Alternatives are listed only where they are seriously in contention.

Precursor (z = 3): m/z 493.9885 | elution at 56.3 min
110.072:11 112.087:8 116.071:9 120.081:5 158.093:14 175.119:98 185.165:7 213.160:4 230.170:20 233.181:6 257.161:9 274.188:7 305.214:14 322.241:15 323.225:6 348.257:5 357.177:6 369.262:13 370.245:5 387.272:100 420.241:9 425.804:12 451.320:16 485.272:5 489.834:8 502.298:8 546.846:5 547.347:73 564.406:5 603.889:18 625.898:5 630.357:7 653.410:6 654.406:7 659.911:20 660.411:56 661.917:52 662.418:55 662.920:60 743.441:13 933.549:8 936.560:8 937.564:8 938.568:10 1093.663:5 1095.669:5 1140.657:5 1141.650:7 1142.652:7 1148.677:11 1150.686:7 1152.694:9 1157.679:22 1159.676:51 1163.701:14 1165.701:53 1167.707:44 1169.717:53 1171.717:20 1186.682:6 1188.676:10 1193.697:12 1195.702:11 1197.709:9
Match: [TMTpro]-K[TMTpro]LQDLVR [0.50]; [TMTpro]-K[TMTpro]IQDIVR [0.50]
These differ only by I and L, which have the same mass.
Assigned peaks for the leading candidate:
110.072 11 none
112.087 8 Imm-R-NH3
116.071 9 none
120.081 5 none
158.093 14 y1-NH3
175.119 98 y1
185.165 7 none
213.160 4 none
230.170 20 none
233.181 6 none
257.161 9 y2-NH3
274.188 7 y2
305.214 14 intact tag
322.241 15 none
323.225 6 none
348.257 5 none
357.177 6 int(LQD)
369.262 13 b1^2
370.245 5 y3-NH3
387.272 100 y3
420.241 9 none
425.804 12 b2^2
451.320 16 none
485.272 5 y4-NH3
489.834 8 b3^2
502.298 8 y4
546.846 5 none
547.347 73 b4^2
564.406 5 none
603.889 18 b5^2
625.898 5 none
630.357 7 y5
653.410 6 none
654.406 7 none
659.911 20 none
660.411 56 none
661.917 52 none
662.418 55 none
662.920 60 none
743.441 13 y6
933.549 8 none
936.560 8 none
937.564 8 none
938.568 10 none
1093.663 5 none
1095.669 5 none
1140.657 5 none
1141.650 7 none
1142.652 7 none
1148.677 11 none
1150.686 7 none
1152.694 9 none
1157.679 22 none
1159.676 51 none
1163.701 14 none
1165.701 53 none
1167.707 44 none
1169.717 53 none
1171.717 20 none
1186.682 6 none
1188.676 10 none
1193.697 12 none
1195.702 11 none
1197.709 9 none

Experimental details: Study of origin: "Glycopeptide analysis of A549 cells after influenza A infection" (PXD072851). Recorded for this sample: organism: Homo sapiens; influenza A virus; strain: A549; material: cells; fraction: F13. Digestion: trypsin. Fragmentation = HCD.